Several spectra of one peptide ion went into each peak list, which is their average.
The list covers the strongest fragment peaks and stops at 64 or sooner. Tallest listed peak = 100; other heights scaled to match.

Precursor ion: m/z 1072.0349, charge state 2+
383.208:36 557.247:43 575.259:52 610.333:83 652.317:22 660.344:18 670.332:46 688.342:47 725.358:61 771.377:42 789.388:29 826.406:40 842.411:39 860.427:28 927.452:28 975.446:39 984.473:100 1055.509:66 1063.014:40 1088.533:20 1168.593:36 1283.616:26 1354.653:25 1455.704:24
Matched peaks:
| m/z | ion |
|---|---|
| 383.208 | y3 +HAR |
| 610.333 | y6 +GAV |
| 725.358 | y7 +N(deam) |
| 826.406 | y8 +T |
| 927.452 | y9 +T |
| 984.473 | y10 +G |
| 1055.509 | y11 +A |
| 1168.593 | y12 +L |
| 1283.616 | y13 +D |
| 1354.653 | y14 +A |
| 1455.704 | y15 +T |
| 575.259 | b6 |
| 688.342 | b7 +L |
| 789.388 | b8 +T |
| 860.427 | b9 +A |
| 975.446 | b10 +D |
| 1088.533 | b11 +L |
| 557.247 | b6-H2O |
| 670.332 | b7-H2O |
| 771.377 | b8-H2O |
| 842.411 | b9-H2O |
| 660.344 | a7 |
| 1063.014 | parent-H2O 2+ |
Plausible peptides:
#1 TTATEALTADLAGTTN(deam)GAVHAR [0.99]
PTMs: deamidation on N16; Matched intensity: 98%

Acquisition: The biological source of the sample is Zea mays. Fragmentation type: CID.